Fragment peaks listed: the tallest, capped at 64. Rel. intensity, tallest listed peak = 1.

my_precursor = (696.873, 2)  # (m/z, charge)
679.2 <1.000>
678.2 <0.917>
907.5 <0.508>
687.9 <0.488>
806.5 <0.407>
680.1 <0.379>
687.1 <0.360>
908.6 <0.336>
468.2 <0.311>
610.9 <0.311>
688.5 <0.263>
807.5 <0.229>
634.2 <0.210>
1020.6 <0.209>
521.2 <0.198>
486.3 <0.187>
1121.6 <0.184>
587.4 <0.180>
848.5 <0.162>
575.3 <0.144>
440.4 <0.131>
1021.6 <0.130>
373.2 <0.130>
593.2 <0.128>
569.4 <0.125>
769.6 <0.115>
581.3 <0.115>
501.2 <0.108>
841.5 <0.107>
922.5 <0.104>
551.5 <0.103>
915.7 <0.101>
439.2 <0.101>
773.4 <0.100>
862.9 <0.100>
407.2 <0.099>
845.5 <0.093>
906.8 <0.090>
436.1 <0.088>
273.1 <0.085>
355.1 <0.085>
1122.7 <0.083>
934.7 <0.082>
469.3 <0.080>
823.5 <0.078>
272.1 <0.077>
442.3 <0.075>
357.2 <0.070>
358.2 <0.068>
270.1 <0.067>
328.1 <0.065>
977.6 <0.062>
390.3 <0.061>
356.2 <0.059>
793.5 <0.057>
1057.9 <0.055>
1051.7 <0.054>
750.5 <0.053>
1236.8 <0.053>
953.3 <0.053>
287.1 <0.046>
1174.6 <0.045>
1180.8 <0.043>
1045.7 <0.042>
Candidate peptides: {"(cam)-VDTLTGEVNFLK": "70%", "VD(cam)TLTGEVNFLK": "15%"}
Measured neutral mass: 1391.731 Da
Ion assignments for the first candidate:
y3 407.2
y4 521.2
y7 806.5
y8 907.5
y9 1020.6
y10 1121.6
b2 272.1
b3 373.2
b4 486.3
b5 587.4
b7 773.4
y3-17 390.3
b5-18 569.4
parent-18^2 687.9
y7 isotope 807.5
y8 isotope 908.6
y9 isotope 1021.6
y10 isotope 1122.7

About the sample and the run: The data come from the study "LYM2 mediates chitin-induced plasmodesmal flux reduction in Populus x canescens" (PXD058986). The origin of the sample is Populus tremula x Populus alba. Experimental condition: strain: INRA 717-1B4; material: leaf; extract: chitin bead affinity pull-down, SDS-PAGE gel slice in-gel tryptic digest. The proteins had been digested by trypsin. Analysis was carried out on LTQ Orbitrap Velos. Expect fragment mass errors of up to 0.5 m/z.